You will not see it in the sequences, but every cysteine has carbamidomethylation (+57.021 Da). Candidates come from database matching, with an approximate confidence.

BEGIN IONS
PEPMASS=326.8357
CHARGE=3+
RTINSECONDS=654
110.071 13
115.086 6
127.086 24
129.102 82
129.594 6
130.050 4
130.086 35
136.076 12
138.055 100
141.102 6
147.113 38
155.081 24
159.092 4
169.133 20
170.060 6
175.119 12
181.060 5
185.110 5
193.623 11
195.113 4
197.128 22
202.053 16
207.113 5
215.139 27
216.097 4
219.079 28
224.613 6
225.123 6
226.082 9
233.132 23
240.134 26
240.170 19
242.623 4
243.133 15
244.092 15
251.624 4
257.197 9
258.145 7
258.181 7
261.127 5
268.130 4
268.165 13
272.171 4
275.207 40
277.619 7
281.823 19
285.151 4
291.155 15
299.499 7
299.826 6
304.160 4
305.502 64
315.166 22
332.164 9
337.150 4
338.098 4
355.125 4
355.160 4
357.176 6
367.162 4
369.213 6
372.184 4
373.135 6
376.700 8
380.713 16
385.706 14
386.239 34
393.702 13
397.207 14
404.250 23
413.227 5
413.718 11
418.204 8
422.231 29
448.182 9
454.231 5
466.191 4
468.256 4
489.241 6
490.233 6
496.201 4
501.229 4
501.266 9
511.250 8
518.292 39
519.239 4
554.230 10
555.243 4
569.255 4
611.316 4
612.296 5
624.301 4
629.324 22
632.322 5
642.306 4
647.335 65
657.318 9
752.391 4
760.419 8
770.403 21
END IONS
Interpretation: AM[+15.9949]LENEKK [99%]
PTMs: oxidation on M2
Bonds covered: 7 of 7
Order not shown by the fragments: none
Marked peaks: 129.102 y1-H2O | 129.594 y2-NH3++ | 130.086 y1-NH3 | 147.113 y1 | 155.081 b2-CH4SO | 193.623 y3-H2O++ | 219.079 b2 | 257.197 y2-H2O | 258.181 y2-NH3 | 268.165 b3-CH4SO | 275.207 y2 | 305.502 precursor-CH4SO+++ | 315.166 y5-H2O++ | 332.164 b3 | 355.125 ENE-H2O internal | 357.176 LEN internal | 372.184 NEK internal | 373.135 ENE internal | 380.713 y6++ | 386.239 y3-H2O | 397.207 b4-CH4SO | 404.250 y3 | 422.231 y7-CH4SO++ | 454.231 y7++ | 501.229 ENEK internal | 501.266 y4-NH3 | 511.250 b5-CH4SO | 518.292 y4 | 629.324 y5-H2O | 647.335 y5 | 760.419 y6

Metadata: Source species: Homo sapiens. Experimental condition: clinical group: histologically normal; time: adult; material: rectum; extract: SDS-PAGE gel protein fractionation; method: gel fractionation, LTQ Orbitrap Elite; fraction: 13. Proteolysis was carried out with trypsin. Precursors were fragmented using HCD.